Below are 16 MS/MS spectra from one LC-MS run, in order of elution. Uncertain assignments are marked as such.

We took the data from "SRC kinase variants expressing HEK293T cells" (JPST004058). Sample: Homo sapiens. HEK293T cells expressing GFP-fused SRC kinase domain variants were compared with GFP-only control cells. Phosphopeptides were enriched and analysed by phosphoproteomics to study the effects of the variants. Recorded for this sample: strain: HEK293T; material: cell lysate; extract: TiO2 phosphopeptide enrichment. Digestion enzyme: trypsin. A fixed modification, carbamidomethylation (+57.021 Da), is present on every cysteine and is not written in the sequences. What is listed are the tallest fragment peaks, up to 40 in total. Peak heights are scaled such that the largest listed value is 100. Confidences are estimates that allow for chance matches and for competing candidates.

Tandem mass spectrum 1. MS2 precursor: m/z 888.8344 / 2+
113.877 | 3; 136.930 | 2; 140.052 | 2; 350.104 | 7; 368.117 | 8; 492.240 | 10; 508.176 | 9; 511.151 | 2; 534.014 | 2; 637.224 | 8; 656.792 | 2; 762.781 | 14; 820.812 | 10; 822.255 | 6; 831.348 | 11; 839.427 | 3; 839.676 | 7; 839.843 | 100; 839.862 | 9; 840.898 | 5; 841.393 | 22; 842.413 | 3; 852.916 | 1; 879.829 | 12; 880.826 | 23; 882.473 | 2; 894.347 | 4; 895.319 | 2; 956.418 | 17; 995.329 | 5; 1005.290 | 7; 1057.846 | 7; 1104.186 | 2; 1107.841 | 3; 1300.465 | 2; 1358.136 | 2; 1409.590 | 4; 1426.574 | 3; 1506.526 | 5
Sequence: HDDGTQS(+79.97)DSENAGAHR
Match probability: 55%
Could also be: HDDGT(+79.97)QSDSENAGAHR (confidence 30%)
The doubt is over which residue is modified.
Fragment matches, assuming the first:
y8 841.393
y9 956.418
y14++ 762.781
b3 368.117
y14-H3PO4 1426.574
b3-H2O 350.104
b5-H2O 508.176
b6-NH3 637.224
b9-H2O 1005.290
precursor-H3PO4++ 839.843
precursor-H2O++ 879.829

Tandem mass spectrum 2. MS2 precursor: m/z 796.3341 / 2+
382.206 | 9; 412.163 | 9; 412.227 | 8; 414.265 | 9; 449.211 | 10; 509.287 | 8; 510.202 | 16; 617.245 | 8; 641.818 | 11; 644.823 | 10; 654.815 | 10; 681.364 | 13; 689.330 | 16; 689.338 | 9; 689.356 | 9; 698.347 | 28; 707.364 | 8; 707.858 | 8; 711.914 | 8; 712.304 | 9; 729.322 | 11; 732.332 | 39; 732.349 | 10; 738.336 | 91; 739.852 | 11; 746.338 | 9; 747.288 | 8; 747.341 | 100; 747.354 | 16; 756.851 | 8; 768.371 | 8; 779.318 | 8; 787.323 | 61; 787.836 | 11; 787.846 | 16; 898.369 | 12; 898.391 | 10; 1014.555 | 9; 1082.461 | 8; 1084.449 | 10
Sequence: VRSS(+79.97)PSGNTQS(+79.97)SPK
Match probability: 20%
Could also be: VRSS(+79.97)PSGNTQSS(+79.97)PK (confidence 15%); VRSS(+79.97)PSGNT(+79.97)QSSPK (confidence 10%); another sequence or form (confidence 55%)
The doubt is over which residue is modified.
Fragment matches, assuming the first:
y8 898.369
y10 1082.461
b4 510.202
y7-H2O++ 412.163
b4-H3PO4 412.227
b5-H3PO4 509.287
precursor-H3PO4++ 747.341
precursor-H2O++ 787.323

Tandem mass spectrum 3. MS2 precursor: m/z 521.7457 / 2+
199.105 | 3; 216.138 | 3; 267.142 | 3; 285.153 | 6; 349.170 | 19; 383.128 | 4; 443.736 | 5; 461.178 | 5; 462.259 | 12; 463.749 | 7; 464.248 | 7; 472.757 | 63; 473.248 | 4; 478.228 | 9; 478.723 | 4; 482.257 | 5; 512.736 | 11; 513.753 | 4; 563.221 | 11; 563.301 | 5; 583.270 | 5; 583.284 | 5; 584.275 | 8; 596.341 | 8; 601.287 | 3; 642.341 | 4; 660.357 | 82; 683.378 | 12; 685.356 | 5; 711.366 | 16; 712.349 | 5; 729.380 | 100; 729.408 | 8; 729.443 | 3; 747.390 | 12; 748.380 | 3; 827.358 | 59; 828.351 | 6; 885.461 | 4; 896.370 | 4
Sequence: SKS(+79.97)PTISDK
Match probability: 99%
Precursor mass error: +2.4 ppm; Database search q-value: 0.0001
Fragment matches:
y3 349.170
y4 462.259
y5 563.301
y6 660.357
y7 827.358
y8++ 478.228
b2 216.138
b3 383.128
b8 896.370
y6-H2O 642.341
y7-H3PO4 729.380
b2-NH3 199.105
b3-H3PO4 285.153
b5-H2O 563.221
b6-H3PO4 596.341
b7-H3PO4 683.378
precursor-H3PO4++ 472.757
precursor-H2O++ 512.736

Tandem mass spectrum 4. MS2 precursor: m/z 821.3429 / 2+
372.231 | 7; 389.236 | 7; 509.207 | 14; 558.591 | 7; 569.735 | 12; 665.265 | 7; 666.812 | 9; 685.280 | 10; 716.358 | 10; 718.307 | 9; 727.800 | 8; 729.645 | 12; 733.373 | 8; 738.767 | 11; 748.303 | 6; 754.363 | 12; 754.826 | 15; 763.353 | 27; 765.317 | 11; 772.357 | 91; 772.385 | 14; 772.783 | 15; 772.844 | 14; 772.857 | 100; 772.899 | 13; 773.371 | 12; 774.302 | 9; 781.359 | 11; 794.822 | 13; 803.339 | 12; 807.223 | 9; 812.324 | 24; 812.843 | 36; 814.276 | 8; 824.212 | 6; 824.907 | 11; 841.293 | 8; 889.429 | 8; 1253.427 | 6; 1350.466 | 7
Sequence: STNSHQS(+79.97)STENELK
Match probability: 40%
Could also be: STNSHQSS(+79.97)TENELK (confidence 20%); STNS(+79.97)HQSSTENELK (confidence 15%); S(+79.97)TNSHQSSTENELK (confidence 10%); another sequence or form (confidence 15%)
The doubt is over which residue is modified.
Fragment matches, assuming the first:
y3 389.236
y6 733.373
b11 1253.427
b13++ 748.303
y6-NH3 716.358
y8-H3PO4 889.429
y12-H2O++ 718.307
b5-H2O 509.207
precursor-H3PO4++ 772.357
precursor-H2O++ 812.324
precursor-NH3++ 812.843

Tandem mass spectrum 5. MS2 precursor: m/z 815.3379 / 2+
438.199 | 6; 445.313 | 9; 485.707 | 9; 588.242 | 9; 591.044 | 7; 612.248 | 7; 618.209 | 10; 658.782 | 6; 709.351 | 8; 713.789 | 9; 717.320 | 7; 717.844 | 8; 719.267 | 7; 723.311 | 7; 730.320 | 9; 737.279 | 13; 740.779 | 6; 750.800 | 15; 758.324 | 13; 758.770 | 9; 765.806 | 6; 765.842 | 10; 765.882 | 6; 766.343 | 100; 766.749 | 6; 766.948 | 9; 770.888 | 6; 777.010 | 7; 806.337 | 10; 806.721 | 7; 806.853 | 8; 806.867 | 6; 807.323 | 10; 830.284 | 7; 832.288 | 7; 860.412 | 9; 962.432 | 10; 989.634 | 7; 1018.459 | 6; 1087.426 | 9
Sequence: DGGALEEKDSDGAAS(+79.97)K
Match probability: 55%
Could also be: DGGALEEKDS(+79.97)DGAASK (confidence 35%)
The doubt is over which residue is modified.
Fragment matches, assuming the first:
y8 830.284
y10 1087.426
b14++ 658.782
y9-H3PO4 860.412
precursor-H3PO4++ 766.343
precursor-H2O++ 806.337

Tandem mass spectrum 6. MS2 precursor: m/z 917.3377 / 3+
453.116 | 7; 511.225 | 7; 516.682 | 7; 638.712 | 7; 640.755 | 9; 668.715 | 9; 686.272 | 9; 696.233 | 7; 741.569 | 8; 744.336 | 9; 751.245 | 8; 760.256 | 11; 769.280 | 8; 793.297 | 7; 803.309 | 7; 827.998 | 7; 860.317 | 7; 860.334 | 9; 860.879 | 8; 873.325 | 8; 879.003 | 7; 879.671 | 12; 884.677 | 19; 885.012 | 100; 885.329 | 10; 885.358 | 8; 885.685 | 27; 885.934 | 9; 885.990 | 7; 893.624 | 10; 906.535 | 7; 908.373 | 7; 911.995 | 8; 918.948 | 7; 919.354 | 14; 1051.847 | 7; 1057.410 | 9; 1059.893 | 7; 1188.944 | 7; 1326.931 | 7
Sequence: DEEEEKEVENEDEDDDDS(+79.97)DKEK
Match probability: 60%
Could also be: another sequence or form (confidence 40%)
Fragment matches:
y5 686.272
y12++ 760.256
y17++ 1059.893
y19++ 1188.944
b14++ 860.317
y12-H2O++ 751.245
precursor-H3PO4+++ 884.677

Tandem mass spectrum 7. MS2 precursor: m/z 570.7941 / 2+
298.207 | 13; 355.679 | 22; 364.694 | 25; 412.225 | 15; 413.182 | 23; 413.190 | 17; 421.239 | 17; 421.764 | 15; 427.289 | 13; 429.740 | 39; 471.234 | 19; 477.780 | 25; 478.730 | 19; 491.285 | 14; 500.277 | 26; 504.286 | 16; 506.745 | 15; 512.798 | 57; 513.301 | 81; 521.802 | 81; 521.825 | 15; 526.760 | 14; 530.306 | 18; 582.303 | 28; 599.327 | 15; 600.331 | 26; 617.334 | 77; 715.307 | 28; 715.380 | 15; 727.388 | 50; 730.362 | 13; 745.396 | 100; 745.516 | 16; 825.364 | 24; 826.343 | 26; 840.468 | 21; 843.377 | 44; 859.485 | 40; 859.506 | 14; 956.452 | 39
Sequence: ALLQSSAS(+79.97)RK
Match probability: 60%
Could also be: ALLQSS(+79.97)ASRK (confidence 35%)
The doubt is over which residue is modified.
Fragment matches, assuming the first:
y6 715.307
y7 843.377
y8 956.452
y8++ 478.730
b3 298.207
b5 513.301
b6 600.331
y5-H3PO4 530.306
y6-H3PO4 617.334
y7-H3PO4 745.396
y7-H2O 825.364
y7-NH3 826.343
y7-H2O++ 413.182
y8-H3PO4++ 429.740
y9-NH3++ 526.760
precursor-H3PO4++ 521.802

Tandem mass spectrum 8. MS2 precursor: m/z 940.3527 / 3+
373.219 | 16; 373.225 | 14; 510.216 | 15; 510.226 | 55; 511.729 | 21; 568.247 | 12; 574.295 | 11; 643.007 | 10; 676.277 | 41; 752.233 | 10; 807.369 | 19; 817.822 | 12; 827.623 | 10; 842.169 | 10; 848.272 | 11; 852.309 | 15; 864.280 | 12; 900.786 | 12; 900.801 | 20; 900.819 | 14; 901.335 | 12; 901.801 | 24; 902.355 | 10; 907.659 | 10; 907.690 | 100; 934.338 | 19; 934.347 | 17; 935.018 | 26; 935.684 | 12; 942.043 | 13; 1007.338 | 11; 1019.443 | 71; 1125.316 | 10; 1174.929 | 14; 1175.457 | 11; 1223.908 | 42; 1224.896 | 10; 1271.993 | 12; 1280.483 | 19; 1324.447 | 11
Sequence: TCEERPAEDGS(+79.97)DEEDPDSM(+15.99)EAPTR
Match probability: 45%
Could also be: T(+79.97)CEERPAEDGSDEEDPDSM(+15.99)EAPTR (confidence 15%); another sequence or form (confidence 40%)
The doubt is over which residue is modified.
Fragment matches, assuming the first:
y3 373.219
y7 807.369
y9 1019.443
y9++ 510.226
b5 676.277
b15++ 900.801
b21++ 1223.908
b21-H3PO4++ 1174.929
precursor-H3PO4+++ 907.690
precursor-H2O+++ 934.347

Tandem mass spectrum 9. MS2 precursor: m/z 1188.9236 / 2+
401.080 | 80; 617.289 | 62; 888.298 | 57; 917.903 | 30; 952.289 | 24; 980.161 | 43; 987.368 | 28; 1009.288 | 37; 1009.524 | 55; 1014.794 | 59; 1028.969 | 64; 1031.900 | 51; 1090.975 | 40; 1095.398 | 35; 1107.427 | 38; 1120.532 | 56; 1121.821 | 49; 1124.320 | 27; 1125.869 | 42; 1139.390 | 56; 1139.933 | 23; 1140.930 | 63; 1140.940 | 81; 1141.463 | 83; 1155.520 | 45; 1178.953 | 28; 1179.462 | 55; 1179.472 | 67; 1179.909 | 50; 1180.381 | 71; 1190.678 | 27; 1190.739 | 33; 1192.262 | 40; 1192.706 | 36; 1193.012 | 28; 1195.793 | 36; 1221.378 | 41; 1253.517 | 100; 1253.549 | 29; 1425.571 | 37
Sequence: HSCS(+79.97)PMGDGDPEAMEES(+79.97)PRK
Match probability: 35%
Could also be: HS(+79.97)CSPMGDGDPEAMEES(+79.97)PRK (confidence 25%); another sequence or form (confidence 40%)
The doubt is over which residue is modified.
Fragment matches, assuming the first:
y10 1253.517
y12 1425.571
b9 1009.288
b10 1124.320
b11 1221.378
precursor-H3PO4++ 1139.933
precursor-H2O++ 1179.909

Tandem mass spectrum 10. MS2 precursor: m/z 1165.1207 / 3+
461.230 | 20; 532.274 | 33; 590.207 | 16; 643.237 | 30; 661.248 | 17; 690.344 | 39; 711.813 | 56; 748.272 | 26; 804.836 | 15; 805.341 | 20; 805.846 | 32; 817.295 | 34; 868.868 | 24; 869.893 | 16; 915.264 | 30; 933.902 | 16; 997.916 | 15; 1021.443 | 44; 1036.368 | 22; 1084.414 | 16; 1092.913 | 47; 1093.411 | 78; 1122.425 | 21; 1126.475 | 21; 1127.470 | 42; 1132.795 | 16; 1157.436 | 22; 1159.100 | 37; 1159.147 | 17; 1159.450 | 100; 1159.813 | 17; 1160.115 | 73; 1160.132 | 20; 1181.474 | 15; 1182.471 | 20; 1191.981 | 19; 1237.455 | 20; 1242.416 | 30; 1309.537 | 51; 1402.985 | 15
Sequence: EGGGDSSASS(+79.97)PTEEEQEQGEIGACSDEGTAQEGK
Match probability: 75%
Could also be: EGGGDSSASSPT(+79.97)EEEQEQGEIGACSDEGTAQEGK (confidence 10%); another sequence or form (confidence 15%)
The doubt is over which residue is modified.
Fragment matches, assuming the first:
y4 461.230
y5 532.274
y7 690.344
y10 1021.443
y11 1181.474
y13 1309.537
y14++ 711.813
y16++ 804.836
y17++ 868.868
y21++ 1126.475
b7 590.207
b8 661.248
b9 748.272
b10 915.264
b13 1242.416
y22-NH3++ 1182.471
b8-H2O 643.237
b10-H3PO4 817.295
precursor-H2O+++ 1159.100
precursor-NH3+++ 1159.450
y16++ 13C 805.341
y16++ 13C2 805.846

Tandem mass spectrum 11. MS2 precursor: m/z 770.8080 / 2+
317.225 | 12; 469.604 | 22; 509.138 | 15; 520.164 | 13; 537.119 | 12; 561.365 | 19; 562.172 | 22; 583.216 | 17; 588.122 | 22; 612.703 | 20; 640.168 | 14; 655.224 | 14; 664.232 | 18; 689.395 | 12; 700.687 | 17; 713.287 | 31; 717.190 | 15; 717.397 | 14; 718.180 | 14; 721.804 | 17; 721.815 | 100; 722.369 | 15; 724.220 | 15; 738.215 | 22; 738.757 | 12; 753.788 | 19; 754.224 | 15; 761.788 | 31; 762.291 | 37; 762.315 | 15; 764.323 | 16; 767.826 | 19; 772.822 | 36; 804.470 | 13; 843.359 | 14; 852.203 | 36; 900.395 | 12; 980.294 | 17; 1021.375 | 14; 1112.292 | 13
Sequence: DHS(+79.97)DSDDQMLVAK
Match probability: 50%
Could also be: DHSDS(+79.97)DDQMLVAK (confidence 40%)
The doubt is over which residue is modified.
Fragment matches, assuming the first:
y6 689.395
y12++ 713.287
b7 852.203
b10++ 612.703
b7-H3PO4 754.224
precursor-H3PO4++ 721.815
precursor-H2O++ 761.788
precursor-NH3++ 762.291

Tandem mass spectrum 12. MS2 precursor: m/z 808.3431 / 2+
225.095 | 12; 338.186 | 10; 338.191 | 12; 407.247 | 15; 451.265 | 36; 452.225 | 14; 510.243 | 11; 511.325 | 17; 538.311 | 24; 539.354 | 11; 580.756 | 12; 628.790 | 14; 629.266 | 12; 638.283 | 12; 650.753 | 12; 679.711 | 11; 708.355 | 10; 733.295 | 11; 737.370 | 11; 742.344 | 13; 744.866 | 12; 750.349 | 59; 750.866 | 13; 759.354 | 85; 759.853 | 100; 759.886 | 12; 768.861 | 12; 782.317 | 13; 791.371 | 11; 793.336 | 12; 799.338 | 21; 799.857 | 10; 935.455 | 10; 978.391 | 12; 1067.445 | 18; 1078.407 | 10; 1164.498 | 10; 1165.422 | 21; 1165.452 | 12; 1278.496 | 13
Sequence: SHLLSSS(+79.97)DAEGNYR
Match probability: 50%
Could also be: SHLLSS(+79.97)SDAEGNYR (confidence 25%); SHLLS(+79.97)SSDAEGNYR (confidence 10%)
The doubt is over which residue is modified.
Fragment matches, assuming the first:
y3 452.225
y5 638.283
y10 1165.422
b2 225.095
b3 338.186
b4 451.265
b9 978.391
b12 1278.496
y10-H3PO4 1067.445
precursor-H3PO4++ 759.354
precursor-H2O++ 799.338
precursor-H3PO4++ 13C 759.853

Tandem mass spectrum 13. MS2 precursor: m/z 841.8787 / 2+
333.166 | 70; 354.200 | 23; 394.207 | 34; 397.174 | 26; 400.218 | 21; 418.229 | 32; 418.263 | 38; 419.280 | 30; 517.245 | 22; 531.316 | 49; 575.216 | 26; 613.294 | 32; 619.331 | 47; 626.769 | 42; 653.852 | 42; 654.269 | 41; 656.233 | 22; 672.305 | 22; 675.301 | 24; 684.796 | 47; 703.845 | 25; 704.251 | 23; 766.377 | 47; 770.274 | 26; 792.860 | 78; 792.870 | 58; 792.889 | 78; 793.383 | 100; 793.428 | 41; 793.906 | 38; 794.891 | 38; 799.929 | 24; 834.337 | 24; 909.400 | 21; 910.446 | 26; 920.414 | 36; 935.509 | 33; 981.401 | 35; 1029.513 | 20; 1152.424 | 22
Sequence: YDS(+79.97)PINSASHIPSSK
Match probability: 85%
Could also be: another sequence or form (confidence 15%)
Precursor mass error: +4.7 ppm
Fragment matches:
y4 418.229
y5 531.316
y12++ 619.331
b5 656.233
b6 770.274
b10 1152.424
y4-H2O 400.218
b6-H3PO4 672.305
precursor-H3PO4++ 792.889

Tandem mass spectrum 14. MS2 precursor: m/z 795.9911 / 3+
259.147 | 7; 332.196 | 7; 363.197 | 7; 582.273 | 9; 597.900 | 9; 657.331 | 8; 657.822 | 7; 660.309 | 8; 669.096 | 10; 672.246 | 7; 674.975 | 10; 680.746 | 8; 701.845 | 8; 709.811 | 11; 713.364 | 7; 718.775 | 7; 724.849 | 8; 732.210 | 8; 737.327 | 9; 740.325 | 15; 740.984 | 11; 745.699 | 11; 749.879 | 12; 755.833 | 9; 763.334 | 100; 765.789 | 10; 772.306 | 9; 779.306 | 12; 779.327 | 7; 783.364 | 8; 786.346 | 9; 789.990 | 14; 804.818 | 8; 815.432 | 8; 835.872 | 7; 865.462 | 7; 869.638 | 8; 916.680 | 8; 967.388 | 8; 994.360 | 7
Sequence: S(+79.97)PPRPSPGGLHY(+79.97)SDEDICNK
Match probability: 50%
Could also be: SPPRPS(+79.97)PGGLHY(+79.97)SDEDICNK (confidence 25%); S(+79.97)PPRPSPGGLHYS(+79.97)DEDICNK (confidence 5%); another sequence or form (confidence 20%)
The doubt is over which residue is modified.
Fragment matches, assuming the first:
y10++ 680.746
y12++ 765.789
y19+++ 740.325
b11++ 582.273
b14++ 804.818
y10-NH3++ 672.246
b5-H3PO4++ 259.147
b9-H3PO4 815.432
b14-H3PO4++ 755.833
precursor-H3PO4+++ 763.334
precursor-H2O+++ 789.990

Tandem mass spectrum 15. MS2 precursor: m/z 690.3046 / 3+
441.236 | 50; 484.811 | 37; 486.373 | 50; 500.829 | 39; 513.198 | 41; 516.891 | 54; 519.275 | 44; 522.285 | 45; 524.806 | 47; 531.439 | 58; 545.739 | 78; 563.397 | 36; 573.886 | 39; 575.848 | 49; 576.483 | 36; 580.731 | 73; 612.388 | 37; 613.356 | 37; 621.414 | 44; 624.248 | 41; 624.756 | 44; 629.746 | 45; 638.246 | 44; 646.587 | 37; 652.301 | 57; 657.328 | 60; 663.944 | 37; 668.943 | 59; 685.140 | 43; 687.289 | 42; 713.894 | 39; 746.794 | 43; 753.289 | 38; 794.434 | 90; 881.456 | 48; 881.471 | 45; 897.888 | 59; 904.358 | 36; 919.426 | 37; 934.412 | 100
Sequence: TTKT(+79.97)PEDGDYSYEIIEK
Match probability: 25%
Could also be: TTKTPEDGDY(+79.97)SYEIIEK (confidence 20%); T(+79.97)TKTPEDGDYSYEIIEK (confidence 10%); another sequence or form (confidence 45%)
The doubt is over which residue is modified.
Fragment matches, assuming the first:
y6 794.434
y7 881.471
y7++ 441.236
b9++ 513.198
b11++ 638.246
y5-H2O 613.356
b10-H3PO4++ 545.739

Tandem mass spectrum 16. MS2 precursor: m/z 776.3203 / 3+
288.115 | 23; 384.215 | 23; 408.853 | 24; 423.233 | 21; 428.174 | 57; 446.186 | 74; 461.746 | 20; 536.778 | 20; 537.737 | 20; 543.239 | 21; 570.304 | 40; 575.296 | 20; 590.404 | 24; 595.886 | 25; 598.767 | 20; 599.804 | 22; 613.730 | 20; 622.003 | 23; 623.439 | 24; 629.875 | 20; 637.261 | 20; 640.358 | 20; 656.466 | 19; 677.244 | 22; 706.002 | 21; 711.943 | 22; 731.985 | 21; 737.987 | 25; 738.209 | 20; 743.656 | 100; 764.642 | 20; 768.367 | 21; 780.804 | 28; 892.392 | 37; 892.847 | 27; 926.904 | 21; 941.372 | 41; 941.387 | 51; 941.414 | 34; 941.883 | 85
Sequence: GTEASPPQNNSGSS(+79.97)S(+79.97)PVFTFR
Match probability: 30%
Could also be: GTEASPPQNNSGS(+79.97)SS(+79.97)PVFTFR (confidence 25%); GTEASPPQNNS(+79.97)GSSS(+79.97)PVFTFR (confidence 25%); GTEASPPQNNS(+79.97)GSS(+79.97)SPVFTFR (confidence 5%); another sequence or form (confidence 15%)
The doubt is over which residue is modified.
Fragment matches, assuming the first:
y3 423.233
y4 570.304
y15++ 892.847
y16++ 941.387
b3 288.115
b5 446.186
b6 543.239
b8 768.367
y10-H2O++ 613.730
y16-H3PO4++ 892.392
b5-H2O 428.174
precursor-H3PO4+++ 743.656
y16++ 13C 941.883